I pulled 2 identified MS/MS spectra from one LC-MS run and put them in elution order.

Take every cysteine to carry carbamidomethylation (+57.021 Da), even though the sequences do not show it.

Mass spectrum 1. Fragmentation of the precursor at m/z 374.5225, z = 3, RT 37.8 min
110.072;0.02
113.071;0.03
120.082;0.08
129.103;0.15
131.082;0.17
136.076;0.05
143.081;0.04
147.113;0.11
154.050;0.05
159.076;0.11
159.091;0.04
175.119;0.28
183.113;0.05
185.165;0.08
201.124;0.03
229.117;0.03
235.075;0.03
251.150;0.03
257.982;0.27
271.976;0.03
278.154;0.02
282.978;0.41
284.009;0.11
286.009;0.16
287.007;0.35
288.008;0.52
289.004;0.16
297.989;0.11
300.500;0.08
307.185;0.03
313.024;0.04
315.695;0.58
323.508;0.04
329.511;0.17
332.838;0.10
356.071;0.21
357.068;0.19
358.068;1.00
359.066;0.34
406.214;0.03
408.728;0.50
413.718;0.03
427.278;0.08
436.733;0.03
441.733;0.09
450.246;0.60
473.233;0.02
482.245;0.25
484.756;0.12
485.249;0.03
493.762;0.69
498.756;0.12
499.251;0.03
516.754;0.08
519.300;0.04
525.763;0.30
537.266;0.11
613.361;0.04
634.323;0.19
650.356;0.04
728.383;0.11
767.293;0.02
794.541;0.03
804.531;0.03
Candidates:
- ASM[+15.9949]ADWLRR (prob. 99%)
Mods: oxidation on M3
Theoretical neutral mass: 1120.5448 Da
Explained intensity: 39%
Taxon: Homo sapiens
Observed mass: 1120.546 Da
Residues the ladder does not order: A4-D5, W6-R8
Fragment annotation: {"y8-CH4SO²⁺": 493.76, "y7-CH4SO²⁺": 450.25, "y4²⁺": 315.70, "y6²⁺": 408.73, "y8²⁺": 525.76, "y1": 175.12, "y7²⁺": 482.25, "a2": 131.08, "y5-NH3": 728.38, "b2": 159.08, "y8-H2O²⁺": 516.75, "y3-NH3": 427.28, "immonium W": 159.09, "y4-NH3": 613.36, "y4-NH3²⁺": 307.19}

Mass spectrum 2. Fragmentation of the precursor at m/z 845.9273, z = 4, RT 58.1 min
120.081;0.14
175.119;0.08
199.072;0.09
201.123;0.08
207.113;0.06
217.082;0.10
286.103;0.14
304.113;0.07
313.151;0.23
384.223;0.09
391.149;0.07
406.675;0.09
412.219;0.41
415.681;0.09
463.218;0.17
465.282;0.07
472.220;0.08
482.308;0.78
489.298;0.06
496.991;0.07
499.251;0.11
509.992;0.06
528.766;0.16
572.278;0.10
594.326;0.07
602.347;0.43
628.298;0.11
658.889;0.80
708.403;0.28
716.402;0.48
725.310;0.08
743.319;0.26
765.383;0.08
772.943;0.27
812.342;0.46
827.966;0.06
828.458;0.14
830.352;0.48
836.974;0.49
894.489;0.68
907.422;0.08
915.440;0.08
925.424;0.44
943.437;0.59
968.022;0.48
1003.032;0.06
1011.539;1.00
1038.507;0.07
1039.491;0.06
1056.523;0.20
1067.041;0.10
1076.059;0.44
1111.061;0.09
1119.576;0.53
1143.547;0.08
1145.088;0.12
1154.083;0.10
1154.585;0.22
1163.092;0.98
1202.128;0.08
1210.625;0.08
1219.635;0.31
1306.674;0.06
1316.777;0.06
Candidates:
- PSGAVSEDSILSSESFDQLDLPERLPEPPLR (prob. 99%)
Mods: none
Theoretical neutral mass: 3379.6783 Da
Explained intensity: 90%
Taxon: Homo sapiens
Observed mass: 3379.680 Da
Residues the ladder does not order: P1-A4, P22-E23, R24-L25, P26-E27, P28-L30
Fragment annotation: {"y17²⁺": 1011.54, "y20²⁺": 1163.09, "y11²⁺": 658.89, "y4": 482.31, "y15²⁺": 894.49, "b10": 943.44, "y19²⁺": 1119.58, "y14²⁺": 836.97, "b9": 830.35, "y16²⁺": 968.02, "y12²⁺": 716.40, "b9-H2O": 812.34, "y18²⁺": 1076.06, "b10-H2O": 925.42, "y10²⁺": 602.35, "b5": 412.22, "y21²⁺": 1219.64, "y6": 708.40, "y13²⁺": 772.94, "b8": 743.32, "b4": 313.15, "y20-NH3²⁺": 1154.59, "b11": 1056.52, "immonium F": 120.08, "internal SSE-H2O": 286.10, "y14-NH3²⁺": 828.46, "b7": 628.30, "b6": 499.25, "y20-H2O²⁺": 1154.08, "internal SE": 217.08, "internal SE-H2O": 199.07, "y19-NH3²⁺": 1111.06, "a5": 384.22, "a10": 915.44, "y21-H2O²⁺": 1210.63, "b12": 1143.55, "internal SI": 201.12, "y1": 175.12, "b8-H2O": 725.31, "y5-NH3": 594.33, "internal SSE": 304.11, "y4-NH3": 465.28, "internal SSES": 391.15, "b11-H2O": 1038.51, "y11": 1316.78, "y17-NH3²⁺": 1003.03, "y14-H2O²⁺": 827.97, "y8²⁺": 489.30}

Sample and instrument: The sample analysed here came from Homo sapiens. Protease used: trypsin. Fragmented using HCD.